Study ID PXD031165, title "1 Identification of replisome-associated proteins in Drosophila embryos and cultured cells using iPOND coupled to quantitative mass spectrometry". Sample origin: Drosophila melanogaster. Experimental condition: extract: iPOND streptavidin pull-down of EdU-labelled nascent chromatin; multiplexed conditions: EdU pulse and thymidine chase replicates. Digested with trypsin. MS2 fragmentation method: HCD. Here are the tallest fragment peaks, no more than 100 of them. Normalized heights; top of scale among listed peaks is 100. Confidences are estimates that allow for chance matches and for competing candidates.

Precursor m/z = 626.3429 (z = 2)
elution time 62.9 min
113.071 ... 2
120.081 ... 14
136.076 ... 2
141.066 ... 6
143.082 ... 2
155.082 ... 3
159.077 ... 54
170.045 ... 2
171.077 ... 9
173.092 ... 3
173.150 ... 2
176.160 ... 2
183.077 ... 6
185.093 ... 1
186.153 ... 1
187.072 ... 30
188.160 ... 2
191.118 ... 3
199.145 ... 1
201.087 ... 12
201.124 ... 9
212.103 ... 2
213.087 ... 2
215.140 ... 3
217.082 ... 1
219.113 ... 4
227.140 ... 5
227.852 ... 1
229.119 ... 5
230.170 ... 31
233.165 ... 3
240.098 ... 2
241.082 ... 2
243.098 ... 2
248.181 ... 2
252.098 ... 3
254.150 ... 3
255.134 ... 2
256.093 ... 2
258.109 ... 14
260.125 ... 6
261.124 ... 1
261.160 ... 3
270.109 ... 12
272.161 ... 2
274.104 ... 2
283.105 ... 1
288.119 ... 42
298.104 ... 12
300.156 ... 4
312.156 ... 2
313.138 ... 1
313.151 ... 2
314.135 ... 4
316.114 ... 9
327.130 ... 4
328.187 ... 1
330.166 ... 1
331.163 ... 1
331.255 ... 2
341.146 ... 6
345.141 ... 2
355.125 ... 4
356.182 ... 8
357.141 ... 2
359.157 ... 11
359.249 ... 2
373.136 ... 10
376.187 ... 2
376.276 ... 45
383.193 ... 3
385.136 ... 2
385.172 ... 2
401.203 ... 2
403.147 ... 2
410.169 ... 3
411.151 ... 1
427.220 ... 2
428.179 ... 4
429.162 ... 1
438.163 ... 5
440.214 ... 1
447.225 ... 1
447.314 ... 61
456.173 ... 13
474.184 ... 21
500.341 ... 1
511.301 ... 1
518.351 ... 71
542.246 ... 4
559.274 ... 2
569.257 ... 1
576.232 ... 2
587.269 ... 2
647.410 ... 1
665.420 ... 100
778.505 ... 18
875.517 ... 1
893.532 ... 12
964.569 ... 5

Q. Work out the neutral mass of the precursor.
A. 1250.671 Da = 2 × (m/z − 1.00728).

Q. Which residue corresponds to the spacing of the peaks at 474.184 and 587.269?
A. The step is 113.085; leucine or isoleucine (L/I) has residue mass 113.084 and matches it.

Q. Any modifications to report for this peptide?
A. Yes, a TMT 6/10/11-plex tag on K10.

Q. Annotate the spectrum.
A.
y1 +K[+229.1629]: 376.28
y2 +A: 447.31
y3 +A: 518.35
y4 +F: 665.42
y5 +I: 778.51
y6 +D: 893.53
y7 +A: 964.57
b2 +TG: 159.08
b3 +E: 288.12
b4 +A: 359.16
b5 +D: 474.18
b6 +I: 587.27
y1-NH3: 359.25
y3-H2O: 500.34
y4-H2O: 647.41
y6-H2O: 875.52
b2-H2O: 141.07
b3-H2O: 270.11
b4-H2O: 341.15
b5-H2O: 456.17
b6-H2O: 569.26
a3: 260.13
a4: 331.16
a6: 559.27
AA internal: 143.08
EA-CO internal: 173.09
EA-H2O internal: 183.08
GE internal: 187.07
FA-CO internal: 191.12
EA internal: 201.09
DI-CO internal: 201.12
FA internal: 219.11
DI internal: 229.12
IF-CO internal: 233.17
GEA-H2O internal: 240.10
GEA internal: 258.11
IF internal: 261.16
EAD-H2O internal: 298.10
ADI internal: 300.16
EAD internal: 316.11
GEAD internal: 373.14
DIF internal: 376.19
ADIF internal: 447.23
immonium F: 120.08
whole tag: 230.17

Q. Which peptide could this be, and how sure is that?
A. TGEADIFAAK[+229.1629], 0.99